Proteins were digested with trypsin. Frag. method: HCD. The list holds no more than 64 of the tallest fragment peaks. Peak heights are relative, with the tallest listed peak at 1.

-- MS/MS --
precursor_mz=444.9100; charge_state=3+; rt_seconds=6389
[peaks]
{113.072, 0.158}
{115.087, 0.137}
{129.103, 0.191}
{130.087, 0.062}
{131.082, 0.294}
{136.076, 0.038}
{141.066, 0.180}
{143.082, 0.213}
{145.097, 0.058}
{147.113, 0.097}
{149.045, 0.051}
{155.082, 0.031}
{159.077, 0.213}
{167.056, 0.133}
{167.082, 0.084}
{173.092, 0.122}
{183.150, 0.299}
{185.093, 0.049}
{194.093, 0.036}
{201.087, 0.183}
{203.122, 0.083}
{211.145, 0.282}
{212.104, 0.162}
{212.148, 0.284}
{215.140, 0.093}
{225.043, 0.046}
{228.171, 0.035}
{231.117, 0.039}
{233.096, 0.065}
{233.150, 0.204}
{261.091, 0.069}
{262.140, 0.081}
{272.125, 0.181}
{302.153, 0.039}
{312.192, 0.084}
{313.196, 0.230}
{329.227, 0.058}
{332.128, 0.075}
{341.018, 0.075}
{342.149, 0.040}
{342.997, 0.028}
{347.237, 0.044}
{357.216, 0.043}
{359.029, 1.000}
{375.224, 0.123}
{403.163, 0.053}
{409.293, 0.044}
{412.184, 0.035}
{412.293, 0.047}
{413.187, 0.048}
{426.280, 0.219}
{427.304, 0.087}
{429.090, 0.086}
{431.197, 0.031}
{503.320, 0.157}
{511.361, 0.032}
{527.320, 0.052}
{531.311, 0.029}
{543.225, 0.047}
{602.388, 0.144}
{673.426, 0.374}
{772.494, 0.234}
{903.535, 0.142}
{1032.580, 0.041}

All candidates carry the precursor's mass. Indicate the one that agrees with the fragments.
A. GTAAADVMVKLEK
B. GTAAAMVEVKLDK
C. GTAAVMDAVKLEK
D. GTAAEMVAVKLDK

D, i.e. GTAAEMVAVKLDK.

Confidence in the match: 90%
Annotation: 673.426 = y6, 131.082 = a2, 772.494 = y7, 159.077 = b2, 129.103 = y1-H2O, 272.125 = AAE internal, 141.066 = b2-H2O, 212.104 = b3-H2O, 503.320 = y4, 602.388 = y5, 903.535 = y8, 375.224 = y3, 147.113 = y1, 262.140 = y2, 332.128 = AEM internal, 130.087 = y1-NH3, 403.163 = AAEM internal, 412.293 = AVKL internal, 543.225 = b6-H2O, 357.216 = y3-H2O, 1032.580 = y9, 302.153 = MVA internal, 412.184 = b5-H2O, 431.197 = AEMV internal